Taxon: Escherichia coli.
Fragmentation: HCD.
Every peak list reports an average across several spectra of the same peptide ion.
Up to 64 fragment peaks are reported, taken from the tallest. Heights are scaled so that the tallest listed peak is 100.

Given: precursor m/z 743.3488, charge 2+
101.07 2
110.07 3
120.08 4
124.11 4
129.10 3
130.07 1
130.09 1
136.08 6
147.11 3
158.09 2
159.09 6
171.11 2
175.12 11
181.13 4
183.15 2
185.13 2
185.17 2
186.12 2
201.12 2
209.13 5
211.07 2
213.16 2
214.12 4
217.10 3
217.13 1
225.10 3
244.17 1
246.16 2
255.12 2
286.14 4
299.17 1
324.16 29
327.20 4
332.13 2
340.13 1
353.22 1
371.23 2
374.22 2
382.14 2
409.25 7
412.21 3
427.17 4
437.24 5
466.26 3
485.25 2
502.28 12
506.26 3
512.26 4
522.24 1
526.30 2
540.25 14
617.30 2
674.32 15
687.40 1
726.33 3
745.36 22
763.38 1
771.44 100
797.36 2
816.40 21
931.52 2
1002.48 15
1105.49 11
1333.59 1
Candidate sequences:
- IGDLC[-18.0106]WAAGDQQAR | 0.99
Mods: dehydration on C5
Formula: C63H96N20O20S
Theoretical neutral mass: 1484.6830 Da
Organism: Escherichia coli
Residues whose order the peaks leave open: I1-G2, L4-C5
Annotated peaks: 101.07 imm Q, 158.09 y1-17, 159.09 imm W, 171.11 b2, 175.12 y1, 246.16 y2, 286.14 b3, 374.22 y3, 485.25 y4-17, 502.28 y4, 617.30 y5, 674.32 y6, 745.36 y7, 816.40 y8, 1002.48 y9